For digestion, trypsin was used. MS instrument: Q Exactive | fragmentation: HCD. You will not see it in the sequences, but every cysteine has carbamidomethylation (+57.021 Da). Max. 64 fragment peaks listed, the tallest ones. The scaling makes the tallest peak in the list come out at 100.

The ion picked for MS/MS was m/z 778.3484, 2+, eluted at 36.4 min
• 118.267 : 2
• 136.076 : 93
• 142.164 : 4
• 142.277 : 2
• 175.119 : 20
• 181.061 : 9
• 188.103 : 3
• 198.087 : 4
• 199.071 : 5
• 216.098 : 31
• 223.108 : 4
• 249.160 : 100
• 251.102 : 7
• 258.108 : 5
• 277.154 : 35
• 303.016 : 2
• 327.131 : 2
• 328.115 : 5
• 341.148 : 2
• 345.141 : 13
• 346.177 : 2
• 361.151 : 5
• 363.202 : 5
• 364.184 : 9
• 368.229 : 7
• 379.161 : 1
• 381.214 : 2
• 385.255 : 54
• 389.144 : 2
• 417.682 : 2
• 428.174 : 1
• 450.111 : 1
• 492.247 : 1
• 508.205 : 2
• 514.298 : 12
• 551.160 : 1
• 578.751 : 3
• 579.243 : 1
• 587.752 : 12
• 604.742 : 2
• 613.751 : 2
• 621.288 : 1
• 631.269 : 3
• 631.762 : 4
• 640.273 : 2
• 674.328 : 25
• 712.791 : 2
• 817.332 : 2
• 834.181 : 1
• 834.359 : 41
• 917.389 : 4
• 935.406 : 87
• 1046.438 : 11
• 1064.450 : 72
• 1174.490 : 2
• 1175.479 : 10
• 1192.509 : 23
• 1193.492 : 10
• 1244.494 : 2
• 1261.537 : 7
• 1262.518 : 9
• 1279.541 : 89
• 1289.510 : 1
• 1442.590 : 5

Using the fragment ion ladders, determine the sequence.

Precursor: m/z 778.3484; charge: 2+; neutral mass: 1554.682 Da.

y series (read from the C-terminus; start 19.018, water plus a proton):
y1 175.119: +156.101 = R
y3 385.255: +210.136 = a gap that could be L/I + P
y4 514.298: +129.043 = E
y5 674.328: +160.030 = C(+57.02)
y6 834.359: +160.031 = C(+57.02)
y7 935.406: +101.047 = T
y8 1064.450: +129.044 = E
y9 1192.509: +128.059 = Q
y10 1279.541: +87.032 = S
y11 1442.590: +163.049 = Y
From the end of the y ladder to the whole peptide (MH+): 113.10 = L/I

b series, read from the N-terminus, starting from a proton (1.007):
b2 277.154: +276.147 = a gap that could be L/I + Y
b3 364.184: +87.030 = S
b4 492.247: +128.063 = Q
b5 621.288: +129.041 = E

Putting the steps together: LYSQETCCE[210.136 Da]R. This is not a full sequence. Leu and Ile weigh the same, so both are written L.

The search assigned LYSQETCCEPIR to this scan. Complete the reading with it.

Gap 210.136 -> PI (210.137)
The peptide's calculated mass is 1554.681 Da.

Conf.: 0.99
Assigned peaks: y1 175.119 | y3 385.255 | y4 514.298 | y5 674.328 | y6 834.359 | y6^2+ 417.682 | y7 935.406 | y8 1064.450 | y9 1192.509 | y10 1279.541 | y10^2+ 640.273 | y11 1442.590 | b2 277.154 | b3 364.184 | b4 492.247 | b5 621.288 | y3-NH3 368.229 | y6-NH3 817.332 | y7-H2O 917.389 | y8-H2O 1046.438 | y9-H2O 1174.490 | y9-NH3 1175.479 | y9-H2O^2+ 587.752 | y10-H2O 1261.537 | y10-NH3 1262.518 | y10-H2O^2+ 631.269 | y10-NH3^2+ 631.762 | b3-H2O 346.177 | a2 249.160 | int(SQ-CO) 188.103 | int(SQ-H2O) 198.087 | int(SQ) 216.098 | int(YS-CO) 223.108 | int(YS) 251.102 | int(QE) 258.108 | int(SQE-H2O) 327.131 | int(SQE) 345.141 | int(YSQ-H2O) 361.151 | int(YSQ) 379.161 | int(CCE) 450.111 | int(YSQE) 508.205 | int(ETCC) 551.160 | imm. Y 136.076